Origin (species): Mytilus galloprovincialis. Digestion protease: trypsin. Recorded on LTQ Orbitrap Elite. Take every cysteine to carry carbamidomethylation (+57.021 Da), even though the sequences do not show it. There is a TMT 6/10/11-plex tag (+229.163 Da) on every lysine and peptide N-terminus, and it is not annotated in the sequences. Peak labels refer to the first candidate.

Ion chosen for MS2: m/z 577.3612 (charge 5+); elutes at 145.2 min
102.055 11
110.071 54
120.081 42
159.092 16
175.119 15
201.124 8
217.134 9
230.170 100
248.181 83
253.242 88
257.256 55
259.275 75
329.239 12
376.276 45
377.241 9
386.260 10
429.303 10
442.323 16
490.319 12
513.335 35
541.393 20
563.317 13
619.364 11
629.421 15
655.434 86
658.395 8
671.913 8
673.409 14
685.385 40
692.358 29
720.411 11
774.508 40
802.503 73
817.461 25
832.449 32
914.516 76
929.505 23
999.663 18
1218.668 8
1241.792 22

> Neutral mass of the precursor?
With 1.00728 as the proton mass, (m/z − 1.00728) × 5 = 2881.770 Da.

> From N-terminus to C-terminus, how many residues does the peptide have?
Residues: 18.

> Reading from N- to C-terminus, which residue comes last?
Residue: lysine (K).

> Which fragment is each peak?
102.055 = immonium E | 230.170 = tag ion | 376.276 = y1 | 490.319 = y2 | 619.364 = y3 | 671.913 = y8++ | 720.411 = y4 | 817.461 = y5 | 914.516 = y6 | 999.663 = b5 | 1241.792 = b7

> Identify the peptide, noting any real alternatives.
  LGKLEIEVSLAKPPTENK [almost certain]

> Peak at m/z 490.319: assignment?
Peak m/z 490.319 -> y2: the last 2 residues (NK), charge 1+.

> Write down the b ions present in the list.
b5 and b7.